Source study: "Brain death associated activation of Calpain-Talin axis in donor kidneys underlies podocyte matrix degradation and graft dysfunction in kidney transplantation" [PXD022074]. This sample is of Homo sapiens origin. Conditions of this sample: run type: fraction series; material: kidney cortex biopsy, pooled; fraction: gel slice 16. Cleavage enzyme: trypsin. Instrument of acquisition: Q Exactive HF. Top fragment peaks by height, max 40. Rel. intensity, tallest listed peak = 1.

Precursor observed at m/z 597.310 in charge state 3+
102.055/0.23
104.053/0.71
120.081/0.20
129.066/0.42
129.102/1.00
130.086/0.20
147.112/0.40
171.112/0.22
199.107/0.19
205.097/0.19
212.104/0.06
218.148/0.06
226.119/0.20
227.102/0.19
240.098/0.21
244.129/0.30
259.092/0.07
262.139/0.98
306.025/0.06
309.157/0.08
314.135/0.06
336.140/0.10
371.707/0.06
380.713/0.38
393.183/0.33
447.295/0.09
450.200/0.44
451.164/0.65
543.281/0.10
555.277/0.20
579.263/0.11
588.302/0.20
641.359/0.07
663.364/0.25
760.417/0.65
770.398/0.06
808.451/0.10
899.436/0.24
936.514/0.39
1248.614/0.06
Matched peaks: [(147.112, "y1+ +K"), (218.148, "y2+ +A"), (447.295, "y4+ +TK"), (663.364, "y6+ +SE"), (760.417, "y7+ +P"), (380.713, "y7++"), (1248.614, "y11+"), (641.359, "b7+"), (770.398, "b8+ +E"), (899.436, "b9+ +E"), (129.102, "y1-H2O+"), (130.086, "y1-NH3+"), (371.707, "y7-H2O++"), (199.107, "b2-NH3+"), (555.277, "b11-H2O++"), (226.119, "internal GPA"), (314.135, "internal PSE"), (102.055, "imm. E"), (104.053, "imm. M")]
Proposed peptide: SKGPATVEEMPSETKAK
Confidence in the match: 0.90
PTMs: none | Elemental formula: C75H128N20O28S | Matched intensity: 49% | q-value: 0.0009 | Protein: PDZ domain-containing protein GIPC2 (GIPC2, Q8TF65) | Protein positions: 229-245 | Species: Homo sapiens | Residues whose order the peaks leave open: S1-T6, S12-E13, T14-K15